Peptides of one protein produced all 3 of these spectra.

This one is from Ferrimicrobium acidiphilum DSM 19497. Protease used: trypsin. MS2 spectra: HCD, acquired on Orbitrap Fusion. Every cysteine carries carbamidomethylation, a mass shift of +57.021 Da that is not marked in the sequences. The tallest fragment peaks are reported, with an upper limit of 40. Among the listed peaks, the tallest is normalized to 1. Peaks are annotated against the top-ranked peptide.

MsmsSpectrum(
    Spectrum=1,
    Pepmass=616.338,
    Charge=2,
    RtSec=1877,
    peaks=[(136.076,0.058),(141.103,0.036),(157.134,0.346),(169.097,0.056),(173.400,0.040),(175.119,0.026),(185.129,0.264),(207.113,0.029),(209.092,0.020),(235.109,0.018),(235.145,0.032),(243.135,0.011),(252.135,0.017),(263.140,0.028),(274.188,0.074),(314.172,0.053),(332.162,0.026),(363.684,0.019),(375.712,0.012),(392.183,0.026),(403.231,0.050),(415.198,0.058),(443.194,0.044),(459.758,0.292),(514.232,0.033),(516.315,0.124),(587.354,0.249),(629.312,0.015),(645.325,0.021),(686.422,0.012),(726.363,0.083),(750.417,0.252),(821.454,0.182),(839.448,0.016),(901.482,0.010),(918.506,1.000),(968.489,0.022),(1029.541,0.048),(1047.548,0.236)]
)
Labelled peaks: y1+ +R = 175.119, y2+ +V = 274.188, y3+ +E = 403.231, y4+ +L = 516.315, y5+ +A = 587.354, y6+ +Y = 750.417, y6++ = 375.712, y7+ +A = 821.454, y8+ +P = 918.506, y8++ = 459.758, y9+ +Q[+0.9840] = 1047.548, b2+ +AI = 185.129, b3+ +Q[+0.9840] = 314.172, b6+ +PAY = 645.325, y8-NH3+ = 901.482, y9-H2O+ = 1029.541, a2+ = 157.134, internal-PA-CO = 141.103, internal-PA = 169.097, internal-AY-CO = 207.113, internal-AY = 235.109, internal-IQ[+0.9840] = 243.135, internal-PAY = 332.162, immonium Y = 136.076
Call: AIQ[+0.9840]PAYALEVR
Assignment confidence: very high, 99%

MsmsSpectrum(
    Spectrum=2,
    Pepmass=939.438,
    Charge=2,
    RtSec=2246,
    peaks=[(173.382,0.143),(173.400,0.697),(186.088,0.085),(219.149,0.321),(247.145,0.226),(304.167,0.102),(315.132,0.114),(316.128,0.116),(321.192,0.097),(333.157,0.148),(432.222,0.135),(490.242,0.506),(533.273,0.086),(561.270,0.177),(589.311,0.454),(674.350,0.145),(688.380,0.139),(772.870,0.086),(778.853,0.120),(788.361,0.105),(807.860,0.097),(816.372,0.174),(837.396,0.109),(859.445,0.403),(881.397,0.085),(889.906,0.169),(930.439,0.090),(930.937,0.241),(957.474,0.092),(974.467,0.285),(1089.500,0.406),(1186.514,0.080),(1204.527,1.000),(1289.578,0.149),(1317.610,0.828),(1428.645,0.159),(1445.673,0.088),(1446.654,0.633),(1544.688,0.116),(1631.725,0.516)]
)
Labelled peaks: y3+ +REW = 490.242, y4+ +V = 589.311, y5+ +V = 688.380, y7+ +GN = 859.445, y8+ +D = 974.467, y9+ +D = 1089.500, y10+ +D = 1204.527, y11+ +L = 1317.610, y12+ +E = 1446.654, y14+ +GQ = 1631.725, y14++ = 816.372, y15++ +F = 889.906, b2+ +VF = 247.145, b3+ +G = 304.167, b4+ +Q = 432.222, b5+ +E = 561.270, b6+ +L = 674.350, b12+ = 1289.578, b14++ +VR = 772.870, b15++ +E = 837.396, y2-H2O+ = 316.128, y10-H2O+ = 1186.514, y12-H2O+ = 1428.645, y13-H2O++ = 778.853, y14-NH3++ = 807.860, y15-NH3++ = 881.397, a2+ = 219.149, a5+ = 533.273, p-H2O++ = 930.439, internal-GQ = 186.088, internal-GQE = 315.132, internal-FGQ = 333.157
Call: VFGQELDDDGNVVREW
Assignment confidence: very high, 99%

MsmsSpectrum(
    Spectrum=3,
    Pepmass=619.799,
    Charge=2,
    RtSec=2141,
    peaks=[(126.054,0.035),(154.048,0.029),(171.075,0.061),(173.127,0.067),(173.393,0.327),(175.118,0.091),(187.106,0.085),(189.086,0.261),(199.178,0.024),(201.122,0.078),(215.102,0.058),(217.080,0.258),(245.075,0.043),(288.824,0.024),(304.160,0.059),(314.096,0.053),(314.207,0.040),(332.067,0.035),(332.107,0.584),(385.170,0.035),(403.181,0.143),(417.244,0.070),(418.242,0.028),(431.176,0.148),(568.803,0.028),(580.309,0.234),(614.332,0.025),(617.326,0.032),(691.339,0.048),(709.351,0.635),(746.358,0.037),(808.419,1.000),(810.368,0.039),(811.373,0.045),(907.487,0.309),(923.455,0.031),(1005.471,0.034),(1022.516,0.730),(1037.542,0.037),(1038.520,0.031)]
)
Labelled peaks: y1+ +R = 175.118, y2+ +E = 304.160, y3+ +L = 417.244, y4+ +Y = 580.309, y5+ +E = 709.351, y6+ +V = 808.419, y7+ +V = 907.487, y8+ +D = 1022.516, b2+ +SE = 217.080, b3+ +D = 332.107, b4+ +V = 431.176, y5-H2O+ = 691.339, y8-NH3+ = 1005.471, b3-H2O+ = 314.096, a2+ = 189.086, a4+ = 403.181, internal-DV-CO = 187.106, internal-DV = 215.102, internal-ED = 245.075
Call: SEDVVEYLER
Assignment confidence: very high, 99%

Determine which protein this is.
Transcription termination/antitermination protein NusA (nusA, A0A0D8FWS4).

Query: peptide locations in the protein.
VFGQELDDDGNVVREW (61-76), SEDVVEYLER (257-266), AIQPAYALEVR (267-277).

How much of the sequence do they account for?
Sequence coverage: 37/387 residues, 10%.